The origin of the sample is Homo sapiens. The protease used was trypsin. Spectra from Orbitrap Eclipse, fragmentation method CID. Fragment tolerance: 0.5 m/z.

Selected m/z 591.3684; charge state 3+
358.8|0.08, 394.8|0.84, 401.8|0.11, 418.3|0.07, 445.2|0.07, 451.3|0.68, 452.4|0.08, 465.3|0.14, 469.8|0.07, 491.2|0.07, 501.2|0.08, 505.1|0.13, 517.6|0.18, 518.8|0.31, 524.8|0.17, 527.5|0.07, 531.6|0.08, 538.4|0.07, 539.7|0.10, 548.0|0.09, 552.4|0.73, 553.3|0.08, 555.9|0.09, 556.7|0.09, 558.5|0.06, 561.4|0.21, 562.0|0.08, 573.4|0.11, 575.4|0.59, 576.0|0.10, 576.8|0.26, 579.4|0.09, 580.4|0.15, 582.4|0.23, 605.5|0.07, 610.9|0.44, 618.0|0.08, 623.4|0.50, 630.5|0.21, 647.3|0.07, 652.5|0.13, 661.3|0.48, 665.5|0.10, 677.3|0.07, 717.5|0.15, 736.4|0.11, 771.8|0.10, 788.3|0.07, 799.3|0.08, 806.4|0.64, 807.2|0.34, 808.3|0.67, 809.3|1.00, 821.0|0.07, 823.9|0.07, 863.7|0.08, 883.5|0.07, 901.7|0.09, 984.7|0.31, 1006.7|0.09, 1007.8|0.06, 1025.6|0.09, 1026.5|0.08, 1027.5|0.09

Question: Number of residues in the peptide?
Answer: 10 residues in total.

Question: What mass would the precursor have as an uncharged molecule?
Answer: Using (m/z − 1.00728) × 3, the mass is 1771.083 Da.

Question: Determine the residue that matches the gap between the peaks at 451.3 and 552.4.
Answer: Gap: 101.1 | Match: threonine (T) | Residue mass: 101.0

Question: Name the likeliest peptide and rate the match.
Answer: [+304.2071]-DK[+304.2071]ALLATLYR
Match confidence: secure, 99%
Other contenders: none

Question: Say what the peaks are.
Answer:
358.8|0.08 [n/a], 394.8|0.84 [n/a], 401.8|0.11 [n/a], 418.3|0.07 [n/a], 445.2|0.07 [n/a], 451.3|0.68 [y3], 452.4|0.08 [y3 13C], 465.3|0.14 [n/a], 469.8|0.07 [n/a], 491.2|0.07 [n/a], 501.2|0.08 [n/a], 505.1|0.13 [n/a], 517.6|0.18 [n/a], 518.8|0.31 [b4++], 524.8|0.17 [n/a], 527.5|0.07 [n/a], 531.6|0.08 [n/a], 538.4|0.07 [n/a], 539.7|0.10 [n/a], 548.0|0.09 [n/a], 552.4|0.73 [y4], 553.3|0.08 [y4 13C], 555.9|0.09 [n/a], 556.7|0.09 [n/a], 558.5|0.06 [n/a], 561.4|0.21 [n/a], 562.0|0.08 [n/a], 573.4|0.11 [n/a], 575.4|0.59 [b5++], 576.0|0.10 [n/a], 576.8|0.26 [n/a], 579.4|0.09 [n/a], 580.4|0.15 [n/a], 582.4|0.23 [n/a], 605.5|0.07 [y5-H2O], 610.9|0.44 [b6++], 618.0|0.08 [n/a], 623.4|0.50 [y5], 630.5|0.21 [n/a], 647.3|0.07 [n/a], 652.5|0.13 [b7-H2O++], 661.3|0.48 [b7++], 665.5|0.10 [n/a], 677.3|0.07 [y9++], 717.5|0.15 [n/a], 736.4|0.11 [y6], 771.8|0.10 [n/a], 788.3|0.07 [n/a], 799.3|0.08 [n/a], 806.4|0.64 [n/a], 807.2|0.34 [n/a], 808.3|0.67 [n/a], 809.3|1.00 [n/a], 821.0|0.07 [n/a], 823.9|0.07 [n/a], 863.7|0.08 [n/a], 883.5|0.07 [n/a], 901.7|0.09 [n/a], 984.7|0.31 [n/a], 1006.7|0.09 [n/a], 1007.8|0.06 [n/a], 1025.6|0.09 [n/a], 1026.5|0.08 [n/a], 1027.5|0.09 [n/a]